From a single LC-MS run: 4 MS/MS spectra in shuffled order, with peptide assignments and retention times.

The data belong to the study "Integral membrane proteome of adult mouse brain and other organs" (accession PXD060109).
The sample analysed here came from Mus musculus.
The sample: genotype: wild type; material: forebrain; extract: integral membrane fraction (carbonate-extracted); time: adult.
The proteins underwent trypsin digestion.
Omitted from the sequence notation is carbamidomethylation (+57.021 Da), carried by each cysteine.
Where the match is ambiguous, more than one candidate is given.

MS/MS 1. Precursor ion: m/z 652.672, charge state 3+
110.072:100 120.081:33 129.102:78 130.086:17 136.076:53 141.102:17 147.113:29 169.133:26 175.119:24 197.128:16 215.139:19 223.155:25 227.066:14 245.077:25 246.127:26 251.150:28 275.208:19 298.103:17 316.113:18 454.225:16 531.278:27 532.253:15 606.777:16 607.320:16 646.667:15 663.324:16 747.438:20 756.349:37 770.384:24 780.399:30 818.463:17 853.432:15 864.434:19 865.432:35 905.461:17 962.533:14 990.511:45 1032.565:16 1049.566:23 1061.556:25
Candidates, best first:
1. HLNLEYHSSMIADAVKK | 99%
Interpreted peaks: 147.113 = y1+; 275.208 = y2+; 962.533 = y9+; 1049.566 = y10+; 531.278 = y14+++; 853.432 = y15++; 251.150 = b2+; 607.320 = b5+; 770.384 = b6+; 454.225 = b7++; 606.777 = b10++; 663.324 = b11++; 756.349 = b13++; 129.102 = y1-H2O+; 130.086 = y1-NH3+; 532.253 = b9-H2O++; 223.155 = a2+; 646.667 = precursor-H2O+++; 110.072 = imm. H; 136.076 = imm. Y
Retention time: 75.6 min

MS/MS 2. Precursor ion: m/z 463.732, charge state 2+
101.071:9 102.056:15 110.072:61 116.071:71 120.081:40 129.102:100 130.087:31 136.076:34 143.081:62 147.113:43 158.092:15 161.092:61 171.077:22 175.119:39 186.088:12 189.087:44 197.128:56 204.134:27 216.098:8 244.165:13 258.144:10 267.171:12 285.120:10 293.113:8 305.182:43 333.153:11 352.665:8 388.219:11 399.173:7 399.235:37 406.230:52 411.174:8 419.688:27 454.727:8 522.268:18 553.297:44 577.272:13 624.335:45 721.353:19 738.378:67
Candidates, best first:
1. STNAFTTGK | 99%
Interpreted peaks: 147.113 = y1+; 204.134 = y2+; 305.182 = y3+; 406.230 = y4+; 553.297 = y5+; 624.335 = y6+; 738.378 = y7+; 189.087 = b2+; 129.102 = y1-H2O+; 130.087 = y1-NH3+; 388.219 = y4-H2O+; 721.353 = y7-NH3+; 171.077 = b2-H2O+; 285.120 = b3-H2O+; 161.092 = a2+; 454.727 = precursor-H2O++; 158.092 = NA-CO internal; 186.088 = NA internal; 216.098 = TN internal; 333.153 = NAF internal; 120.081 = imm. F
Retention time: 30.8 min

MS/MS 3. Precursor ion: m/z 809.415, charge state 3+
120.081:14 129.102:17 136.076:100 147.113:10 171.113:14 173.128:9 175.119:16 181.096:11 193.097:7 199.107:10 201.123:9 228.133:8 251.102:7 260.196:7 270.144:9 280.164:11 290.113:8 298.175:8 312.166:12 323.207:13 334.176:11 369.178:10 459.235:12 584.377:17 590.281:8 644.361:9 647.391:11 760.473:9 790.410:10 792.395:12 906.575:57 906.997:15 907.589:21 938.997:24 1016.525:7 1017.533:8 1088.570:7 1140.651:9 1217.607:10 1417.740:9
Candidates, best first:
1. LGYSEPTVYEFSM[Oxidation]PPKPNIIK | 99%
Interpreted peaks: 147.113 = y1+; 260.196 = y2+; 584.377 = y5+; 906.575 = y8+; 1140.651 = y10+; 644.361 = y11++; 790.410 = y13++; 938.997 = y16++; 171.113 = b2+; 334.176 = b3+; 129.102 = y1-H2O+; 906.997 = y16-CH4SO++; 173.128 = TV-CO internal; 181.096 = PT-H2O internal; 199.107 = PT internal; 201.123 = TV internal; 228.133 = NI internal; 251.102 = YS internal; 280.164 = PTV-H2O internal; 298.175 = PTV internal; 323.207 = PPK internal; 590.281 = PTVYE internal; 647.391 = PPKPNI internal; 120.081 = imm. F; 136.076 = imm. Y
Retention time: 103.9 min

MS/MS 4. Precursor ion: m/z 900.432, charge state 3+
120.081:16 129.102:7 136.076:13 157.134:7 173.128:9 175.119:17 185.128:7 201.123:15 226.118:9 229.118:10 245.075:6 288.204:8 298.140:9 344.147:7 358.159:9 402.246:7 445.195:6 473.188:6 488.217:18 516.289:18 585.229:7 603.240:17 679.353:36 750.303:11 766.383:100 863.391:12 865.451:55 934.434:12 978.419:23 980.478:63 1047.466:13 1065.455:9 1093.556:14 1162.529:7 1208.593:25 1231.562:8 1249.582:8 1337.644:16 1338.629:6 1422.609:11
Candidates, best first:
1. IAPGAFDDFLDSLEDLDVSYNNLR | 99%
Interpreted peaks: 175.119 = y1+; 288.204 = y2+; 402.246 = y3+; 516.289 = y4+; 679.353 = y5+; 766.383 = y6+; 865.451 = y7+; 980.478 = y8+; 1093.556 = y9+; 1208.593 = y10+; 1337.644 = y11+; 185.128 = b2+; 934.434 = b9+; 1162.529 = b11+; 1249.582 = b12+; 1231.562 = b12-H2O+; 157.134 = a2+; 173.128 = SL-CO internal; 201.123 = SL internal; 226.118 = APG internal; 229.118 = LD internal; 245.075 = ED internal; 344.147 = DLD internal; 358.159 = LED internal; 445.195 = DSLE internal; 473.188 = EDLD internal; 488.217 = PGAFD internal; 603.240 = PGAFDD internal; 120.081 = imm. F; 136.076 = imm. Y
Retention time: 144.4 min